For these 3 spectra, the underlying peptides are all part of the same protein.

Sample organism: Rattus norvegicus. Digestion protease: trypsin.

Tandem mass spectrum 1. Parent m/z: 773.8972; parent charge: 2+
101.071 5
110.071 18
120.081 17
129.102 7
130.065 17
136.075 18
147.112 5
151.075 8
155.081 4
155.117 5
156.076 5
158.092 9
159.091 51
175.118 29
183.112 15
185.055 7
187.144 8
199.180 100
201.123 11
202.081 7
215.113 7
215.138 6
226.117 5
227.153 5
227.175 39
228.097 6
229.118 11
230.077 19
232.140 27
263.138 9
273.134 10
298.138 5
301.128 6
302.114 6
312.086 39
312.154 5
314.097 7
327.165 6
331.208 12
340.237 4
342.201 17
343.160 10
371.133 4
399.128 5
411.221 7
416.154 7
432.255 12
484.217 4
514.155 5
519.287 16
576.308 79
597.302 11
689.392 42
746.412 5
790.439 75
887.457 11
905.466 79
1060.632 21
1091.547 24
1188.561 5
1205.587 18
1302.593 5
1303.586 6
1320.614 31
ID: LLDNWDTLGSTVGR
Confidence: confident, 99%
Explained peaks:
101.071 5 unknown
110.071 18 unknown
120.081 17 unknown
129.102 7 unknown
130.065 17 unknown
136.075 18 unknown
147.112 5 unknown
151.075 8 unknown
155.081 4 unknown
155.117 5 unknown
156.076 5 unknown
158.092 9 y1-NH3
159.091 51 immonium W
175.118 29 y1
183.112 15 int TV-H2O
185.055 7 unknown
187.144 8 int TL-CO
199.180 100 a2
201.123 11 int TV
202.081 7 int DN-CO
215.113 7 y2-NH3
215.138 6 int TL
226.117 5 unknown
227.153 5 unknown
227.175 39 b2
228.097 6 unknown
229.118 11 int LD
230.077 19 int DN
232.140 27 y2
263.138 9 unknown
273.134 10 int NW-CO
298.138 5 unknown
301.128 6 int NW
302.114 6 int WD
312.086 39 unknown
312.154 5 unknown
314.097 7 unknown
327.165 6 unknown
331.208 12 y3
340.237 4 unknown
342.201 17 b3
343.160 10 int LDN
371.133 4 unknown
399.128 5 unknown
411.221 7 unknown
416.154 7 int DNW
432.255 12 y4
484.217 4 unknown
514.155 5 unknown
519.287 16 y5
576.308 79 y6
597.302 11 unknown
689.392 42 y7
746.412 5 unknown
790.439 75 y8
887.457 11 y9-H2O
905.466 79 y9
1060.632 21 unknown
1091.547 24 y10
1188.561 5 y11-NH3
1205.587 18 y11
1302.593 5 y12-H2O
1303.586 6 y12-NH3
1320.614 31 y12

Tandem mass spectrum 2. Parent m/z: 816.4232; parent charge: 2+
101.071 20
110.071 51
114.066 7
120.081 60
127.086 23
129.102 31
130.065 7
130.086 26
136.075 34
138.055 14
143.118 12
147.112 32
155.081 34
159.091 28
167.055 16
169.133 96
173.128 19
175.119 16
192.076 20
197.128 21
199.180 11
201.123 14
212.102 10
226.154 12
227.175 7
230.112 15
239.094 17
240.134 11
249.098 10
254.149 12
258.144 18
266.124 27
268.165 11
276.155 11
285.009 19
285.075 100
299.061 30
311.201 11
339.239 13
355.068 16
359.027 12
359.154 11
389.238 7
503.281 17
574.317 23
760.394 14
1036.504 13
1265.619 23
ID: LGPVTQEFWANLEK
Confidence: confident, 99%
Explained peaks:
101.071 20 immonium Q
110.071 51 unknown
114.066 7 unknown
120.081 60 immonium F
127.086 23 unknown
129.102 31 y1-H2O
130.065 7 unknown
130.086 26 y1-NH3
136.075 34 unknown
138.055 14 unknown
143.118 12 a2
147.112 32 y1
155.081 34 unknown
159.091 28 immonium W
167.055 16 unknown
169.133 96 unknown
173.128 19 unknown
175.119 16 unknown
192.076 20 unknown
197.128 21 unknown
199.180 11 unknown
201.123 14 unknown
212.102 10 unknown
226.154 12 unknown
227.175 7 unknown
230.112 15 unknown
239.094 17 unknown
240.134 11 unknown
249.098 10 unknown
254.149 12 int GPV
258.144 18 y2-H2O
266.124 27 unknown
268.165 11 b3
276.155 11 y2
285.009 19 unknown
285.075 100 unknown
299.061 30 unknown
311.201 11 unknown
339.239 13 unknown
355.068 16 unknown
359.027 12 unknown
359.154 11 int TQE
389.238 7 y3
503.281 17 y4
574.317 23 y5
760.394 14 y6
1036.504 13 y8
1265.619 23 y10

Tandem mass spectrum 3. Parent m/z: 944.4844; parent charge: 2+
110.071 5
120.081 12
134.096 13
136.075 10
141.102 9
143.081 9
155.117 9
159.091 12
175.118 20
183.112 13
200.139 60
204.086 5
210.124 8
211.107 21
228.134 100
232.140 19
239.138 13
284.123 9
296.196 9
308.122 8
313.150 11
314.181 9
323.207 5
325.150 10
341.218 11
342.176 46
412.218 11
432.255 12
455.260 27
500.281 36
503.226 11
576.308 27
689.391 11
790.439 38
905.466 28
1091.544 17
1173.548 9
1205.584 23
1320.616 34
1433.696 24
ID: NLNLLDNWDTLGSTVGR
Confidence: confident, 99%
Explained peaks:
110.071 5 unknown
120.081 12 unknown
134.096 13 unknown
136.075 10 unknown
141.102 9 unknown
143.081 9 unknown
155.117 9 unknown
159.091 12 immonium W
175.118 20 y1
183.112 13 unknown
200.139 60 a2
204.086 5 unknown
210.124 8 b2-H2O
211.107 21 b2-NH3
228.134 100 b2
232.140 19 y2
239.138 13 unknown
284.123 9 unknown
296.196 9 unknown
308.122 8 unknown
313.150 11 unknown
314.181 9 a3
323.207 5 unknown
325.150 10 b3-NH3
341.218 11 int LNL
342.176 46 b3
412.218 11 unknown
432.255 12 y4
455.260 27 b4
500.281 36 unknown
503.226 11 unknown
576.308 27 y6
689.391 11 y7
790.439 38 y8
905.466 28 y9
1091.544 17 y10
1173.548 9 unknown
1205.584 23 y11
1320.616 34 y12
1433.696 24 y13

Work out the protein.
Apolipoprotein A-I (Apoa1, P04639).

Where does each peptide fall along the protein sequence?
NLNLLDNWDTLGSTVGR (66-82), LLDNWDTLGSTVGR (69-82), LGPVTQEFWANLEK (87-100).

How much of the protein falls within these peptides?
Coverage 12% (31/259 residues).